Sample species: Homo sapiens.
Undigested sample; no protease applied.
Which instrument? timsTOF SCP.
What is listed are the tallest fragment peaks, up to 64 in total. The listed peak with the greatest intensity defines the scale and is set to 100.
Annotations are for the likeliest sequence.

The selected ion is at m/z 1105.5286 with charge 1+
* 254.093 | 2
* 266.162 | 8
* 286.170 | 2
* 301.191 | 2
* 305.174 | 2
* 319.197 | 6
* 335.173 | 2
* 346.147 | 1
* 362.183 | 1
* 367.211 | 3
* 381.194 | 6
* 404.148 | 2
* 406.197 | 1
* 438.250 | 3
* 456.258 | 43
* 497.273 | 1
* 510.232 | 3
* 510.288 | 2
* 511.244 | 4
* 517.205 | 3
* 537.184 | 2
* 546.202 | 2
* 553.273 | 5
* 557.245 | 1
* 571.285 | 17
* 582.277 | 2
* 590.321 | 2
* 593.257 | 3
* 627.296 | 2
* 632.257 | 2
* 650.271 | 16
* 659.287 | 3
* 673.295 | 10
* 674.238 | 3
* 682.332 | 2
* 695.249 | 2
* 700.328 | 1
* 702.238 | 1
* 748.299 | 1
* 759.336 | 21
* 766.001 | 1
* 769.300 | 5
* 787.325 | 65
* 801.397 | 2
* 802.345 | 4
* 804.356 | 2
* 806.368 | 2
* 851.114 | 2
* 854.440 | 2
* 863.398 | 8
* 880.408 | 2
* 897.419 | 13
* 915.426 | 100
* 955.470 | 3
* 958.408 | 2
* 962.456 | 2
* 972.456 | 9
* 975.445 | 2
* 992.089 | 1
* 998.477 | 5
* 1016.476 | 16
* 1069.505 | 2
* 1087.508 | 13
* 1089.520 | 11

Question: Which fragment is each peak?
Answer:
266.162	internal-HK
301.191	y3-H2O
319.197	y3
367.211	internal-HKT
381.194	internal-DHK
406.197	b3
438.250	y4-H2O
456.258	y4
510.232	internal-EDHK
537.184	internal-EYED
553.273	y5-H2O
571.285	y5
632.257	b5-H2O
650.271	b5
682.332	y6-H2O
700.328	y6
759.336	a6
769.300	b6-H2O
787.325	b6
863.398	y7
897.419	b7-H2O
915.426	b7
998.477	b8-H2O
1016.476	b8
1087.508	parent-H2O

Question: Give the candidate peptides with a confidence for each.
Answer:
* LEYEDHKTA: 99%

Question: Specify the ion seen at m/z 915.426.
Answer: For m/z 915.426, the assignment is b7: the first 7 residues (LEYEDHK), charge 1+.